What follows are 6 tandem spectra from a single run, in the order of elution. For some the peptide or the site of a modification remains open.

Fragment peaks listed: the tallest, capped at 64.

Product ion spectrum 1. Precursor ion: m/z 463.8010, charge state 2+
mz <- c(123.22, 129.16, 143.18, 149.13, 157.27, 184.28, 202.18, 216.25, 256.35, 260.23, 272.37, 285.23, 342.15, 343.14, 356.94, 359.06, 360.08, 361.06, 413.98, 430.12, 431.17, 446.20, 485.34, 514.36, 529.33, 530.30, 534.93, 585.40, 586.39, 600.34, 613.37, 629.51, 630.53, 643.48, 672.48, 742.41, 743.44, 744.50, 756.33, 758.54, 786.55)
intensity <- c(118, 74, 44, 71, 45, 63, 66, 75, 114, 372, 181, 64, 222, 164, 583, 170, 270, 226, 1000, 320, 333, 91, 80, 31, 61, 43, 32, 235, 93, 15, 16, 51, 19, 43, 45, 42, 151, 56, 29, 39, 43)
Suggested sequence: no peptide assigned

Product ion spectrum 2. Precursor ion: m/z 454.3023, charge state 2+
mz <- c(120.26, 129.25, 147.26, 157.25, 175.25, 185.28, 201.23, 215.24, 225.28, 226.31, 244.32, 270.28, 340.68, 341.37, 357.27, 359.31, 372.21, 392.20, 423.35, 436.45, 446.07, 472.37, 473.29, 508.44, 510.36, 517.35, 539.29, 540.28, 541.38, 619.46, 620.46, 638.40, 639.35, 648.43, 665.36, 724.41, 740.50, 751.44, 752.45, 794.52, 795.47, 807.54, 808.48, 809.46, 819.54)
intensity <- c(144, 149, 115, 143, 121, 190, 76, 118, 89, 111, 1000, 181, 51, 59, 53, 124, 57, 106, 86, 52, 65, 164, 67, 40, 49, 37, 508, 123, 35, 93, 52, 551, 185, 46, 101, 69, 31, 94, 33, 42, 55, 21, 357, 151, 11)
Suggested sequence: RLRIPPR, 40%; something unlisted, 60%
Fragment assignments:
129.25,a1
157.25,y1-H2O
175.25,y1
270.28,b2
539.29,b4
540.28,b4 13C
619.46,b5-NH3
638.40,y5
639.35,y5 13C
751.44,y6
752.45,y6 13C

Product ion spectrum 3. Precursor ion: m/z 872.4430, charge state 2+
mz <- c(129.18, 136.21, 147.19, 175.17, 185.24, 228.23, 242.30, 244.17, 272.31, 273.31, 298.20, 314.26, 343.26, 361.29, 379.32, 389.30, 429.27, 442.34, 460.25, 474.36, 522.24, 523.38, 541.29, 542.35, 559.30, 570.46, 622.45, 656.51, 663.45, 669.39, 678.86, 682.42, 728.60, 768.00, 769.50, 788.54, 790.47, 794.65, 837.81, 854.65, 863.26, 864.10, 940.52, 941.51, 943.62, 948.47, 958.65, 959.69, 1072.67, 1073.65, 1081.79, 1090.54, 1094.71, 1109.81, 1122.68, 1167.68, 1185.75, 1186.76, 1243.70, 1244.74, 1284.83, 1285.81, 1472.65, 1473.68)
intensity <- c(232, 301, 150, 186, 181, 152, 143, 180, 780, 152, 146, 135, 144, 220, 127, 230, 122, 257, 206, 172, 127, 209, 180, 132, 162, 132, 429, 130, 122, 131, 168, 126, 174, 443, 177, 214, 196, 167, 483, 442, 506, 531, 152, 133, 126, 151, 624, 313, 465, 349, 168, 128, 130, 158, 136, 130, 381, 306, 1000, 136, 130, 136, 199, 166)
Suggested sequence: SEDGAVLNPTDQVLASK, 90%
Fragment assignments:
129.18,y1-H2O
147.19,y1
314.26,b3-H2O
361.29,a4
389.30,b4
442.34,b5-H2O
460.25,b5
541.29,b6-H2O
559.30,b6
769.50,b8-NH3
863.26,precursor-H2O++
958.65,y9
959.69,y9 13C
1072.67,y10
1073.65,y10 13C
1167.68,y11-H2O
1185.75,y11
1186.76,y11 13C
1284.83,y12

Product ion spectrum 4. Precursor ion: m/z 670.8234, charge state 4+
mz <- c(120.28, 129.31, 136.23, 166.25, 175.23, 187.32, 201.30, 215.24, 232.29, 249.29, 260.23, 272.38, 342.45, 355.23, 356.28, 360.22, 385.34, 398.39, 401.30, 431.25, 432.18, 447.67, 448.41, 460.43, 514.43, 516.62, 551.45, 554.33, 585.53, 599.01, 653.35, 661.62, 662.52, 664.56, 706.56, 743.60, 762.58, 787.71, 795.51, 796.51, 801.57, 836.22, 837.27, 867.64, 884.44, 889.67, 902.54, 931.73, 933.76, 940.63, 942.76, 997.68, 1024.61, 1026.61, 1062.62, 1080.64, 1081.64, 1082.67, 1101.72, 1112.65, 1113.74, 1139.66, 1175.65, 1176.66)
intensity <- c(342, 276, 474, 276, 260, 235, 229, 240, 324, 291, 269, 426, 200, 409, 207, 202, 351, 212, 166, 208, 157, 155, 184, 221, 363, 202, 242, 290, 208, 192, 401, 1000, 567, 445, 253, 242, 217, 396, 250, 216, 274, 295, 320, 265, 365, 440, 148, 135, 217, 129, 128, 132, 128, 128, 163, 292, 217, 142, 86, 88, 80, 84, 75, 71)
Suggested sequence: DHPGM[Oxidation]IQVFLGQNGGLDAEGNELPR, 75%; something unlisted, 25%
Fragment assignments:
120.28,F immonium
175.23,y1
272.38,y2
385.34,y3
398.39,b7++
514.43,y4
554.33,b5
661.62,b12-H2O++
795.51,b7
889.67,b17-H2O++
1024.61,b9-NH3
1139.66,b22-H2O++

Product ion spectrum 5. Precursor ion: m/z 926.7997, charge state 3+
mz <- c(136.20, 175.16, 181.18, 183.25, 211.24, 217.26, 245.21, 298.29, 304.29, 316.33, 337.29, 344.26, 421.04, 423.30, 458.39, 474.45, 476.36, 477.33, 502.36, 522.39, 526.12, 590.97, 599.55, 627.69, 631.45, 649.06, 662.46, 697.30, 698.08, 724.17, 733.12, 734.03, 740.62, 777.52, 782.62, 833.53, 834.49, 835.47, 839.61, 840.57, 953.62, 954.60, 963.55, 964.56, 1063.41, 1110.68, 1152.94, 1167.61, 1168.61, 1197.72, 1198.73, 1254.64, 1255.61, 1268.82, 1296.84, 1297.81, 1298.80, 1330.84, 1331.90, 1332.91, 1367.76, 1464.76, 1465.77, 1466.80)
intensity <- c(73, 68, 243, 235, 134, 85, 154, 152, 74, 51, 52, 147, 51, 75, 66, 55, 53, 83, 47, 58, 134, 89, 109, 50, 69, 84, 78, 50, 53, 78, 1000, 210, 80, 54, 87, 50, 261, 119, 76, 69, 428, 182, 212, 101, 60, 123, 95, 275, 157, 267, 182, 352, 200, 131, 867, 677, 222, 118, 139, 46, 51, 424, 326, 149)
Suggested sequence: unidentified

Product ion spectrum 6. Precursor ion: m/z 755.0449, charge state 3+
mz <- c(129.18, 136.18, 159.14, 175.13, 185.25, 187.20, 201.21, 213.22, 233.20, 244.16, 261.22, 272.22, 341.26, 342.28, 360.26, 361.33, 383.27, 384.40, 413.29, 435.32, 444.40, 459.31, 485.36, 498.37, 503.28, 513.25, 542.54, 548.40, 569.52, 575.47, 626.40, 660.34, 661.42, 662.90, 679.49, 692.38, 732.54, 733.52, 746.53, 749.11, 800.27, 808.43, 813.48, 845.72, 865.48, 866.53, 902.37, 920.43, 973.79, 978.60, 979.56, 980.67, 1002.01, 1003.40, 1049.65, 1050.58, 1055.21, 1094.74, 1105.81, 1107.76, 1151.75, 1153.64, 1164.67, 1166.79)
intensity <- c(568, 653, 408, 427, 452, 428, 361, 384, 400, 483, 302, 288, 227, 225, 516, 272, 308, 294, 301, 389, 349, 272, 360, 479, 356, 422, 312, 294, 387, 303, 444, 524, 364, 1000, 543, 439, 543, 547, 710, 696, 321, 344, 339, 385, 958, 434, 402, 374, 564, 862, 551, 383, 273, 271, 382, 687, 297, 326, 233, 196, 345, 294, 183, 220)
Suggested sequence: no peptide assigned

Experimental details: Organism(s): Arabidopsis thaliana. The sample: material: seedlings; time: 10 days old. Peptides were produced with trypsin as the protease. Source instrument: Orbitrap Fusion. Fragment m/z values are accurate only to about 0.5.